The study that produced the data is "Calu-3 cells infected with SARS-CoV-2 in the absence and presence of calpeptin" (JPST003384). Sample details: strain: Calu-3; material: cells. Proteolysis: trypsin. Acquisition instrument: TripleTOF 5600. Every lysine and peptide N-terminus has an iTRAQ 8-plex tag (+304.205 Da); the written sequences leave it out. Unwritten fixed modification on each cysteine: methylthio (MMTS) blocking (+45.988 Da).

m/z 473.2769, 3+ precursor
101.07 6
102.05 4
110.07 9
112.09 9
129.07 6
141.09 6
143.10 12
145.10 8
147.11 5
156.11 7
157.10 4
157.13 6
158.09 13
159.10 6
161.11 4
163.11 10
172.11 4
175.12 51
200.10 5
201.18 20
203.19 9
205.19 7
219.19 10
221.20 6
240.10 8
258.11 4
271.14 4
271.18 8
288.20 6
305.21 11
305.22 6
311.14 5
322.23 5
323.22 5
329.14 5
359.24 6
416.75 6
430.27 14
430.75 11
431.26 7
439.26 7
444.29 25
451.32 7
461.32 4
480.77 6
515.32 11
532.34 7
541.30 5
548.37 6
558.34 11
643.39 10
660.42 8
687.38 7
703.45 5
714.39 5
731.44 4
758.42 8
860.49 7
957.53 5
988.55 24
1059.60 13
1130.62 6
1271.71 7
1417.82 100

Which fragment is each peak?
[(101.07, "Imm-Q"), (112.09, "Imm-R-NH3"), (158.09, "y(1)-NH3"), (175.12, "y(1)"), (271.18, "y(2)-NH3"), (288.20, "y(2)"), (305.22, "intact tag"), (311.14, "int QAE-H2O"), (329.14, "int QAE"), (359.24, "y(3)"), (430.27, "y(4)"), (430.75, "b(5)++"), (461.32, "b(1)"), (515.32, "b(2)-NH3"), (532.34, "b(2)"), (541.30, "y(5)-NH3"), (558.34, "y(5)"), (643.39, "b(3)-NH3"), (660.42, "b(3)"), (687.38, "y(6)"), (703.45, "a(4)"), (731.44, "b(4)"), (758.42, "y(7)"), (860.49, "b(5)"), (957.53, "y(9)"), (988.55, "b(6)"), (1059.60, "b(7)"), (1130.62, "b(8)"), (1417.82, "prec")]

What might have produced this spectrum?
RAQAEQAALR
Confidence: 0.99

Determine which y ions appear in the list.
y1, y2, y3, y4, y5, y6, y7 and y9.

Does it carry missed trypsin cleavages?
No cut occurred after R1, so the count is 1.

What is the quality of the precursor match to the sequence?
Error in ppm: -1.1 (calculated m/z 473.2774).

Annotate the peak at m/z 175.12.
The peak at m/z 175.12 is the ion y(1), which here means the last residue (R), charge 1+.